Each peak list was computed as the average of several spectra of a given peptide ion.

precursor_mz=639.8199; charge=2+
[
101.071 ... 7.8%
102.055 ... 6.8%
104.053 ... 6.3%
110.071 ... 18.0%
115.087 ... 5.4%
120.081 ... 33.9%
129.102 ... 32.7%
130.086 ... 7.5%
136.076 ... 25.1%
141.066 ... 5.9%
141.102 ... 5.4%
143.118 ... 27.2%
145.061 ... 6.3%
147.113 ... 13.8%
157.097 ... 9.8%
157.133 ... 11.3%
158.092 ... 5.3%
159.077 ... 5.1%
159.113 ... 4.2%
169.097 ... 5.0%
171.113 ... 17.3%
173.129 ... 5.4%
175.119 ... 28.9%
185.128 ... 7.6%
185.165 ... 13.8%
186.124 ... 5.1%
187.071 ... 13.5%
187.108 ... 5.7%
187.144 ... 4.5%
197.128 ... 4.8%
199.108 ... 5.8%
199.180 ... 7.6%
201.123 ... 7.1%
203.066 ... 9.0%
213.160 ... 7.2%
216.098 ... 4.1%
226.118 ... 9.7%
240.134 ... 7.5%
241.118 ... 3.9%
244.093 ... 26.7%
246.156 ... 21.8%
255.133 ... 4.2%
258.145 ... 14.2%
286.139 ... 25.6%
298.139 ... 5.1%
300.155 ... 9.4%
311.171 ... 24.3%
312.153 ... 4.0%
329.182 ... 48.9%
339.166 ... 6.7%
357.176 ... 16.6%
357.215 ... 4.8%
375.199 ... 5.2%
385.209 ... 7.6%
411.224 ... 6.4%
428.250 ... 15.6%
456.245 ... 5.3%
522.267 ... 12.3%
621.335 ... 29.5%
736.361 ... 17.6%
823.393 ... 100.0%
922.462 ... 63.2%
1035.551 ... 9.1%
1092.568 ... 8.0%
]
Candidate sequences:
1. AN(+0.98)GLVSDVFEAR	99%
Modified residues: deamidation on N2 | Chemical formula: C55H87N15O20 | Explained intensity: 68% | Bond coverage: 10 of 11 | From protein: Amidophosphoribosyltransferase (purF, P0AG16) | Position in protein: 48-59 | Taxon: Escherichia coli
Ion assignments:
| m/z | ion |
|---|---|
| 823.393 | y7+ |
| 922.462 | y8+ |
| 329.182 | a4+ |
| 120.081 | immonium F |
| 621.335 | y5+ |
| 175.119 | y1+ |
| 143.118 | internal-GL-CO |
| 244.093 | b3+ |
| 286.139 | internal-N(+0.98)GL |
| 246.156 | y2+ |
| 736.361 | y6+ |
| 171.113 | internal-GL |
| 357.176 | b4+ |
| 428.250 | a5+ |
| 185.165 | internal-LV-CO |
| 187.071 | b2+ |
| 522.267 | y4+ |
| 1035.551 | y9+ |
| 203.066 | internal-SD |
| 1092.568 | y10+ |
| 385.209 | internal-N(+0.98)GLV |
| 213.160 | internal-LV |
| 102.055 | immonium E |
| 339.166 | b4-H2O+ |
| 187.108 | internal-VS |
| 456.245 | b5+ |
| 158.092 | y1-NH3+ |
| 375.199 | y3+ |
| 159.077 | a2+ |
| 169.097 | internal-VS-H2O |
| 357.215 | internal-GLVS |
| 159.113 | internal-VS-CO |
| 216.098 | a3+ |

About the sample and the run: The sample was sourced from Escherichia coli. Tandem mass spectra were obtained by HCD.